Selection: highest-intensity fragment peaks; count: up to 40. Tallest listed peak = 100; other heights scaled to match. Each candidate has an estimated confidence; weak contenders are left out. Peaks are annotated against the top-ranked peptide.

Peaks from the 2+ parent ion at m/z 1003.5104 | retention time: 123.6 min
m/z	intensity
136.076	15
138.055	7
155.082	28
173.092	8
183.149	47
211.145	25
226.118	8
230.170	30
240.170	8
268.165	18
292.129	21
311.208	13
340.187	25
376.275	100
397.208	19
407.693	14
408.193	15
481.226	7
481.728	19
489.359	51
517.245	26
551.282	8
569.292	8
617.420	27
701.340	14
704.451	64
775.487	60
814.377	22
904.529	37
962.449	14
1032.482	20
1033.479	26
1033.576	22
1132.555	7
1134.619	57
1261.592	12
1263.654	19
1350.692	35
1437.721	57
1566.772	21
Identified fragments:
m/z 376.28: y1 +K[TMT6plex]
m/z 489.36: y2 +L
m/z 617.42: y3 +Q
m/z 704.45: y4 +S
m/z 775.49: y5 +A
m/z 904.53: y6 +E
m/z 1033.58: y7 +E
m/z 1134.62: y8 +T
m/z 1263.65: y9 +E
m/z 1350.69: y10 +S
m/z 1437.72: y11 +S
m/z 1566.77: y12 +E
m/z 173.09: b2 +TA
m/z 569.29: b6
m/z 155.08: b2-H2O
m/z 551.28: b6-H2O
m/z 183.15: PL-CO internal
m/z 211.15: PL internal
m/z 226.12: AGP internal
m/z 268.17: GPL internal
m/z 340.19: PLE internal
m/z 397.21: GPLE internal
m/z 230.17: intact tag
Top hit: TAGPLESSETEEASQLK[TMT6plex] (0.99)
Modified residues: a TMT 6/10/11-plex tag on K17 | Theoretical neutral mass: 2005.0054 Da | Precursor mass error: +0.4 ppm | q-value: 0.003 | From protein: Ribosome-binding protein 1 (RRBP1, Q9P2E9) | Protein positions: 1334-1350 | Organism: Homo sapiens | Neutral mass: 2005.006 Da

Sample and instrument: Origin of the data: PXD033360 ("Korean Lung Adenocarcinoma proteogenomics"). Origin (species): Homo sapiens. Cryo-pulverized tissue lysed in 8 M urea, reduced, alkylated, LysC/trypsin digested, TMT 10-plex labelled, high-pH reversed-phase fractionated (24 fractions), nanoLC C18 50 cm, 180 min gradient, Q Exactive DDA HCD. Sample details: material: lung tissue; clinical group: never-smoker lung adenocarcinoma without EGFR or ALK alteration; extract: tryptic peptides, high-pH reversed-phase fraction, global proteome; fraction: 23. Digestion was done with trypsin. These are HCD spectra acquired on Q Exactive.